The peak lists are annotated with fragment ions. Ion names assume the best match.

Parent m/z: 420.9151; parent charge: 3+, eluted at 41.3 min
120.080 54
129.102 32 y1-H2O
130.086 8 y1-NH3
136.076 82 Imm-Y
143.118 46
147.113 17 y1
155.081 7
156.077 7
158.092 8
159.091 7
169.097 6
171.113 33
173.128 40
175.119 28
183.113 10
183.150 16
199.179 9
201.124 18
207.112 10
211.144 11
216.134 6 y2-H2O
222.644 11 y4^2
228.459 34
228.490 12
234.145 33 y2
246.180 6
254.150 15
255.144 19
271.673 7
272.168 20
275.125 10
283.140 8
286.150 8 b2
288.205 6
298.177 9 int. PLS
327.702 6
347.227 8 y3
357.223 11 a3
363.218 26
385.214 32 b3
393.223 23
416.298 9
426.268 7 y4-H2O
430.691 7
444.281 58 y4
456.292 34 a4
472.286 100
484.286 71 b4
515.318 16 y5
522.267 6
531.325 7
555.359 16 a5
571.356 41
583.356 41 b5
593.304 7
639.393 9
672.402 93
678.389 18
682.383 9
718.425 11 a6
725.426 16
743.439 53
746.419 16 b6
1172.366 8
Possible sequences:
1) REVVVYAPLSK	very strong, 99%
PTMs: none
Calculated mass: 1259.7238 Da
Precursor error: -0.2 ppm
Explained intensity: 37%
Backbone bonds with an ion: 9 of 10
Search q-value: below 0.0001
Taxon: Homo sapiens
Measured neutral mass: 1259.723 Da
Order not fixed by the main ion series: R1-E2
Further peaks fit a co-eluting peptide: VATVSLPR, 2+, precursor 421.76. Ions: b2 = 171.113 | y1 = 175.119 | y4 = 472.286 | y5 = 571.356 | y6 = 672.402 | y7 = 743.439

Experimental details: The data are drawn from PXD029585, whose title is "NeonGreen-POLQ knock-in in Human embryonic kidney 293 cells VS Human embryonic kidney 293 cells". The sample derives from Homo sapiens. Conditions of this sample: strain: HEK-293T; material: nuclear extract; extract: mNeonGreen-Trap immunoprecipitation. The protease here was trypsin. The spectra come from Orbitrap Exploris 480, and fragmentation was by HCD.